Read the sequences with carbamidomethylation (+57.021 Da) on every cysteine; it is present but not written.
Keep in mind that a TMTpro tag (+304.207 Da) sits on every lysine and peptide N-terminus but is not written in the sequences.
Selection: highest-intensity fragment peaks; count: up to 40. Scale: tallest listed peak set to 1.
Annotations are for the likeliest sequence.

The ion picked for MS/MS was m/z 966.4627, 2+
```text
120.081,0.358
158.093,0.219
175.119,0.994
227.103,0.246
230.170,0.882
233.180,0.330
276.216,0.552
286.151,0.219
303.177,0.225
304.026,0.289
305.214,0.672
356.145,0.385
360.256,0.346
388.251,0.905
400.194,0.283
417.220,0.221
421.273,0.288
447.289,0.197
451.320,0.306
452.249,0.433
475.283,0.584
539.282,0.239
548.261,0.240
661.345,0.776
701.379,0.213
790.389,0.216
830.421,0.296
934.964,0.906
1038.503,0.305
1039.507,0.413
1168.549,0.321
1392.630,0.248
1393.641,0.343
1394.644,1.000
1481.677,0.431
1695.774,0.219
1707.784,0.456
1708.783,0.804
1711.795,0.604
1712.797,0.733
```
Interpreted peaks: 175.119: y1+ | 303.177: y2+ | 417.220: y3+ | 548.261: y4+ | 661.345: y5+ | 790.389: y6+ | 1038.503: y8+ | 1393.641: y11+ | 452.249: b1+ | 539.282: b2+ | 158.093: y1-NH3+ | 286.151: y2-NH3+ | 400.194: y3-NH3+ | 475.283: b2-CH4SO+ | 701.379: b4-CH4SO+ | 830.421: b5-CH4SO+ | 356.145: int(PEE) | 120.081: F immonium | 305.214: whole tag
Best hit: M[+15.9949]SPEEFTEIMNQR (99%)
Modifications: oxidation on M1
Monoisotopic mass: 1930.9089 Da
Error: +1.0 ppm
Bonds covered: 9 of 12
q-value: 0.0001
Protein match: Hydroxymethylglutaryl-CoA synthase, mitochondrial (Hmgcs2, P22791)
Observed mass: 1930.911 Da
Stretches of unproven order: P3-E5, F6-T7

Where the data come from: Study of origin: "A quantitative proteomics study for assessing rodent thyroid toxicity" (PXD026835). Sampled organism(s): Rattus norvegicus. The protease used was trypsin. Mass spectrometer Q Exactive HF, fragmentation HCD.